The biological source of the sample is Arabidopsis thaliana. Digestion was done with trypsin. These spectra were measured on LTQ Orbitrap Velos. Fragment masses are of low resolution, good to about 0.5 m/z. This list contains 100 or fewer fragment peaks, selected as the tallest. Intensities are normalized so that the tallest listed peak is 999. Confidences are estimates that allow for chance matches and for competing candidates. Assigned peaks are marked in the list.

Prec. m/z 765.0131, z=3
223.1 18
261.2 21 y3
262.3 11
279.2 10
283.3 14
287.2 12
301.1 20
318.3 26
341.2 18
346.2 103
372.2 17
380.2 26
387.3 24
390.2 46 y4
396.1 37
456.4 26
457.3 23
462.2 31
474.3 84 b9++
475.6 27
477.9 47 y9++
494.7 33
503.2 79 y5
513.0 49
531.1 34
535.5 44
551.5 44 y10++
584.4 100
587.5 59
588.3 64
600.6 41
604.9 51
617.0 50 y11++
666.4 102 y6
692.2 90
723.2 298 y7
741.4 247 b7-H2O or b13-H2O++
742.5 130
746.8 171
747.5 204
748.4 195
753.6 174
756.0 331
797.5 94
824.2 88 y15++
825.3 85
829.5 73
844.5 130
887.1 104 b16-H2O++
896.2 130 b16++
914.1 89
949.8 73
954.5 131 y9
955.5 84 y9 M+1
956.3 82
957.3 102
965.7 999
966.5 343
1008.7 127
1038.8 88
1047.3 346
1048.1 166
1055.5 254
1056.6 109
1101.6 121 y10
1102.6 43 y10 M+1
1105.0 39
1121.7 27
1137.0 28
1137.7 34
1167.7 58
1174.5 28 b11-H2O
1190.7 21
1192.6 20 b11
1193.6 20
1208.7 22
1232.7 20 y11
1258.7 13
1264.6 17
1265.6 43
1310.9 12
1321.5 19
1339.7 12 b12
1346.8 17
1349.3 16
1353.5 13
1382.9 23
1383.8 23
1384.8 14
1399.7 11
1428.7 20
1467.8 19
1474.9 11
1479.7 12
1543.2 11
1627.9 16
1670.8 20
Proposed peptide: [Delta:H(2)C(2)]-SAYP[Oxidation]GQITSNMFC[Carbamidomethyl]AGYLEGGK [about even, 40%]